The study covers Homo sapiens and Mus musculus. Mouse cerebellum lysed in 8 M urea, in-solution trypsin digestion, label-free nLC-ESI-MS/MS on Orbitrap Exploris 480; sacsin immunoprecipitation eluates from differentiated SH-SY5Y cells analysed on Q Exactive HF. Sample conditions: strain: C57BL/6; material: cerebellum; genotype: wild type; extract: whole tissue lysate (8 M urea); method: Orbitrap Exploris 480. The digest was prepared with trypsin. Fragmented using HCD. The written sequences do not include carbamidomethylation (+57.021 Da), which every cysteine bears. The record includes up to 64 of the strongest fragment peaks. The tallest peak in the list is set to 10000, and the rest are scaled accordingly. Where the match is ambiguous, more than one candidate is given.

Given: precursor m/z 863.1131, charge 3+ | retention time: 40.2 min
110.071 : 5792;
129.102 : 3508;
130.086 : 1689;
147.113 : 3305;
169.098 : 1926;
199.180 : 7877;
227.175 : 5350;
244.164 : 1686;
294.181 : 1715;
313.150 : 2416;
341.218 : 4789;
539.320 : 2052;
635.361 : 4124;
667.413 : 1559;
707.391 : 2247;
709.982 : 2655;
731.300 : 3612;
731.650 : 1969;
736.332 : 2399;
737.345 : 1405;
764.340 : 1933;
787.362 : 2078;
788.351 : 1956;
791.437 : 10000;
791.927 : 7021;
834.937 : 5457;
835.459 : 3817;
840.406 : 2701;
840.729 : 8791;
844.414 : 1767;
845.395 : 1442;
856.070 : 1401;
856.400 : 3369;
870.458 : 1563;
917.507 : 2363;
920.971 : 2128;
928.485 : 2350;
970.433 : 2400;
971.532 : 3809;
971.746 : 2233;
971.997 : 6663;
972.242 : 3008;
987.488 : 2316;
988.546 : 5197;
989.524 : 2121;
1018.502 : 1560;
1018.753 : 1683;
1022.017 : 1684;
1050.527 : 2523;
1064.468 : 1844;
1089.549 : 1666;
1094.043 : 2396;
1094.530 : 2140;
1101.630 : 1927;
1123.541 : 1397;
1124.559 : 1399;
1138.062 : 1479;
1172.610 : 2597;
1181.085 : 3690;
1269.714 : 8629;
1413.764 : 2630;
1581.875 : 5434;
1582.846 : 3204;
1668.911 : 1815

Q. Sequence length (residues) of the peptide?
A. Length: 27 residues.

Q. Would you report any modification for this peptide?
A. Nope.

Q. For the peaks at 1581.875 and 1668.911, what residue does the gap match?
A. Gap of 87.036 observed, consistent with residue mass 87.032 for serine (S).

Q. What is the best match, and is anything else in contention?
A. LLSSSGTSDASPAGSPALASYKPTPPK (very high, 99%)

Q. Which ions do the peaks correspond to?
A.
147.113  y1
244.164  y2
341.218  y3
539.320  y5
667.413  y6
917.507  y8
988.546  y9
1101.630  y10
1269.714  y12
635.361  y12^2
1413.764  y14
707.391  y14^2
1581.875  y16
791.437  y16^2
1668.911  y17
834.937  y17^2
870.458  y18^2
1022.017  y21^2
1050.527  y22^2
1094.043  y23^2
1181.085  y25^2
227.175  b2
1172.610  b25^2
129.102  y1-H2O
130.086  y1-NH3
971.532  y9-NH3
199.180  a2
169.098  PA internal
313.150  SPAG internal

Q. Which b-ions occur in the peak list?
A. b2 and b25.